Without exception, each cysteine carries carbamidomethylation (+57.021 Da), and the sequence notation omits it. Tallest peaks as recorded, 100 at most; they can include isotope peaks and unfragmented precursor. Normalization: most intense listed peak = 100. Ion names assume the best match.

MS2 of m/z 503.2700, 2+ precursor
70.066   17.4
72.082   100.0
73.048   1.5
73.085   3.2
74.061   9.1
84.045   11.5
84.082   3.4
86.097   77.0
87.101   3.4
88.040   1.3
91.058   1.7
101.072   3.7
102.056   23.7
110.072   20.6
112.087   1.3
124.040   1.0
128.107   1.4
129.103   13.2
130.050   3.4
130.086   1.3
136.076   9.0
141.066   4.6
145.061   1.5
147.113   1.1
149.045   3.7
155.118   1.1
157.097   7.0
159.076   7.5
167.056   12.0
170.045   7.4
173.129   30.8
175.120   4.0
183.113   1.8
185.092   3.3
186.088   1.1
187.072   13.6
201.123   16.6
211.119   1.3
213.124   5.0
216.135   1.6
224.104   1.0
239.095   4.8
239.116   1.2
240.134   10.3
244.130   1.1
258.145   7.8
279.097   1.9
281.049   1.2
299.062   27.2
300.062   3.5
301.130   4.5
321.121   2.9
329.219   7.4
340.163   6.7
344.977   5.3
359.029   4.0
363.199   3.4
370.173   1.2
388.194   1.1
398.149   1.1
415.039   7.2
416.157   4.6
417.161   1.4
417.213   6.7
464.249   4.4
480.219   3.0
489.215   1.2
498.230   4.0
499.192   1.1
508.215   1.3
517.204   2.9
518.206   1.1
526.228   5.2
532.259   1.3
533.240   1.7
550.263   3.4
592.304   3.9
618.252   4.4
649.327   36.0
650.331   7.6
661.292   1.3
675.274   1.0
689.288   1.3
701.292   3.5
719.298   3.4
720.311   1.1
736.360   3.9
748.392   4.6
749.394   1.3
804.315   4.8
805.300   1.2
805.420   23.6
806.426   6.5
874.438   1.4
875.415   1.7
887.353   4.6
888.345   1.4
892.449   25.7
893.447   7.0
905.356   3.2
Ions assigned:
mz,ion
175.12,y1 +R
363.20,y3 +TS
464.25,y4 +T
592.30,y5 +Q
649.33,y6 +G
748.39,y7 +V
805.42,y8 +G
892.45,y9 +S
201.12,b2 +IS
258.15,b3 +G
874.44,y9-H2O
875.42,y9-NH3
183.11,b2-H2O
240.13,b3-H2O
173.13,a2
129.10,int(GV-CO)
145.06,int(SG)
157.10,int(GV)
186.09,int(GQ)
244.13,int(SGV)
72.08,imm V
74.06,imm T
84.05,imm Q-NH3
86.10,imm L/I
101.07,imm Q
112.09,imm R-NH3
73.09,imm V isotope
87.10,imm L/I isotope
650.33,y6 isotope
749.39,y7 isotope
806.43,y8 isotope
893.45,y9 isotope
Peptide candidates:
* ISGVGQTTSR (near certain)
Modifications: none; Calculated monoisotopic mass: 1004.5251 Da; Precursor error: +0.4 ppm; Bonds covered: 8 of 9; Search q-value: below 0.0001; Source protein: Cell shape-determining protein MreC (Pden_4033, A1B9A5); Residues: 164-173; Order not fixed by the main ion series: T8-S9

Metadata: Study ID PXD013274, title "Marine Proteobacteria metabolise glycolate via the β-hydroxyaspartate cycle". The specimen is from Paracoccus denitrificans PD1222. Sample conditions: strain: PD1222; material: cells; time: mid-exponential phase; extract: SDS lysate, tryptic peptides (SP3). Digestion of the proteins employed trypsin. The mass spectrometer was Q Exactive.